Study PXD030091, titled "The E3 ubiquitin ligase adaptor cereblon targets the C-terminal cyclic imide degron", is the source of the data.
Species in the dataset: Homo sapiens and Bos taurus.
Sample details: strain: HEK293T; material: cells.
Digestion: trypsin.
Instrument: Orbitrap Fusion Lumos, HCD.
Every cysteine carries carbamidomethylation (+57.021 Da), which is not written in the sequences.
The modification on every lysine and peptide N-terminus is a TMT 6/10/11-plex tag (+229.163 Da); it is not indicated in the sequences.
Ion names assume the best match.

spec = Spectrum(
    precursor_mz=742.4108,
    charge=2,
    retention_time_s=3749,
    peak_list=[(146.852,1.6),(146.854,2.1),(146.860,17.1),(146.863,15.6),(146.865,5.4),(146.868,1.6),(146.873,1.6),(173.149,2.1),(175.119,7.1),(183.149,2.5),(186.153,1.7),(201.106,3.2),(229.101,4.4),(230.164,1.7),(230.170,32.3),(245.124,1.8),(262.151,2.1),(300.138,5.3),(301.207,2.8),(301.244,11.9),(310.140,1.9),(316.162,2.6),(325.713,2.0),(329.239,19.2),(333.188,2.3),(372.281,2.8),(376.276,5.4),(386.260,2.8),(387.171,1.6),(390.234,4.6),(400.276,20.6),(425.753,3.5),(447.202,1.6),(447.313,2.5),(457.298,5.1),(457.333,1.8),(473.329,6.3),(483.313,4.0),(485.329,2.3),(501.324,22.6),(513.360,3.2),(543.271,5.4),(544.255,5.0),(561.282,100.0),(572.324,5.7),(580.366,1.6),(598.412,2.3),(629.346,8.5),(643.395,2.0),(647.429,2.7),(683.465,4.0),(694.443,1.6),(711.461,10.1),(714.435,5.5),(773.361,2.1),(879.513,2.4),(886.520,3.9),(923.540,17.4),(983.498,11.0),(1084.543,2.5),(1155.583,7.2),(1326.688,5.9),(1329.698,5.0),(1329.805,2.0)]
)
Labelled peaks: 175.119 y1; 201.106 internal PM-28; 229.101 internal PM; 230.170 tag ion; 245.124 y2-17; 262.151 y2; 300.138 internal PMA; 301.244 a1; 310.140 internal PDP; 316.162 y3-17; 329.239 b1; 333.188 y3; 372.281 a2; 387.171 internal PMAS; 400.276 b2; 447.202 y4-17; 473.329 a3; 483.313 b3-18; 501.324 b3; 543.271 y5-18; 544.255 y5-17; 561.282 y5; 580.366 b4-18; 683.465 a5; 711.461 b5; 773.361 y7; 923.540 b7; 983.498 y9; 1084.543 y10; 1155.583 y11
Matches:
#1 VATPLPDPMASR [near certain]
PTMs: only the fixed ones | Calculated mass: 1482.8067 Da | Intensity explained: 70% | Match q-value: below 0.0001 | Residues whose order the peaks leave open: P4-L5, P6-D7, P8-M9